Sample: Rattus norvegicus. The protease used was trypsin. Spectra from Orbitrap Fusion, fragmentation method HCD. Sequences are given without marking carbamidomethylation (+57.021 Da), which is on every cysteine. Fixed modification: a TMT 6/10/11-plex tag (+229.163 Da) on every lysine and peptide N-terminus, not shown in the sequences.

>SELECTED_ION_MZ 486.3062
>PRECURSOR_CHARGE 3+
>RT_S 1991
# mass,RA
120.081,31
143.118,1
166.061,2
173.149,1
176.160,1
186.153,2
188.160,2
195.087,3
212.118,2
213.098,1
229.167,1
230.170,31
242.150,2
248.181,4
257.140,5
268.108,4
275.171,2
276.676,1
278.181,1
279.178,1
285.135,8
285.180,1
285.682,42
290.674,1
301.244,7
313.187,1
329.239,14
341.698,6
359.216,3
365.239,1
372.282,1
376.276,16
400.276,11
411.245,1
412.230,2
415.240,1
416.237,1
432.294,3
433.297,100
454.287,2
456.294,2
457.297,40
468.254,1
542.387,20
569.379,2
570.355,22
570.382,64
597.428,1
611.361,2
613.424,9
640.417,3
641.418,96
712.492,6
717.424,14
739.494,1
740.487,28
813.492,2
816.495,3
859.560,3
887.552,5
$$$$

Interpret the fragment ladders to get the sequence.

The precursor's neutral mass is 1455.897 Da, given m/z 486.3062 and charge 3+.

y series, reading in from the C-terminus, initial value water plus a proton (19.018):
y1 376.276: +357.258 = K(+229.16)
y2 433.297: +57.021 = G
y3 570.355: +137.058 = H
y4 717.424: +147.069 = F
y5 816.495: +99.071 = V
The whole peptide (MH+) lies 640.41 above the last y ion, matching residues left unassigned

b series, read from the N-terminus, beginning at a proton (1.007):
b1 329.239: +328.232 = V with the terminal +229.16
b2 400.276: +71.037 = A
b3 457.297: +57.021 = G
b4 570.382: +113.085 = L/I
b5 641.418: +71.036 = A
b6 740.487: +99.069 = V
b7 887.552: +147.065 = F
Step from the last b ion to MH+ less water: 551.34 = residues left unassigned

So the match is VAGLAVFHGK, and its mass works out to 1455.897 Da. The masses do not tell L from I, so that choice is not read from the ladders.

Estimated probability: 0.99
Assigned peaks: 120.081 Imm-F; 195.087 int(HG); 230.170 intact tag; 242.150 int(AGL); 257.140 int(FH-CO); 285.135 int(FH); 285.682 y3++; 301.244 a1; 313.187 int(AGLA); 329.239 b1; 359.216 y4++; 372.282 a2; 376.276 y1; 400.276 b2; 433.297 y2; 457.297 b3; 542.387 a4; 570.355 y3; 570.382 b4; 613.424 a5; 641.418 b5; 712.492 a6; 717.424 y4; 740.487 b6; 816.495 y5; 859.560 a7; 887.552 b7